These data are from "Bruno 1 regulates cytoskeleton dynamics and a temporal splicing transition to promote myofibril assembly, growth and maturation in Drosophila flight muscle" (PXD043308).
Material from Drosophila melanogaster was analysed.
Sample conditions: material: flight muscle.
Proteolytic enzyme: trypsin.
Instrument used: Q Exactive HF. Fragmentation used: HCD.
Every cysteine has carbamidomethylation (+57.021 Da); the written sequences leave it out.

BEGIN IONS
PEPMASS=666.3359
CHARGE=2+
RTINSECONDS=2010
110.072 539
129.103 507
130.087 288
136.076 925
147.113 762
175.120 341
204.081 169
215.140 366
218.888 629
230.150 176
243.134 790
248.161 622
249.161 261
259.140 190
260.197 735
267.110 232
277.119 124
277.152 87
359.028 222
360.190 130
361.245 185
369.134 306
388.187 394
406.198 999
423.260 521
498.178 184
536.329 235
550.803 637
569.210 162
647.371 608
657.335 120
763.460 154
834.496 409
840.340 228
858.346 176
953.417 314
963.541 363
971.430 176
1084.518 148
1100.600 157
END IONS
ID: CAHEATTSLLTK (prob. 99%)
Mods: only the fixed ones
Elemental formula: C55H94N16O20S
Monoisotopic mass: 1330.6551 Da
Error: +1.6 ppm
Bond coverage: 8 of 11
Stretches of unproven order: C1-A2, T6-S8
Peak identities: immonium H = 110.072 | y1-H2O+ = 129.103 | y1-NH3+ = 130.087 | y1+ = 147.113 | a2+ = 204.081 | internal LT = 215.140 | y2-H2O+ = 230.150 | y2+ = 248.161 | internal HE = 267.110 | y3+ = 361.245 | b3+ = 369.134 | b4+ = 498.178 | y10++ = 550.803 | b5+ = 569.210 | parent-H2O++ = 657.335 | y7+ = 763.460 | y8+ = 834.496 | b8-H2O+ = 840.340 | b8+ = 858.346 | b9-H2O+ = 953.417 | y9+ = 963.541 | b9+ = 971.430 | b10+ = 1084.518 | y10+ = 1100.600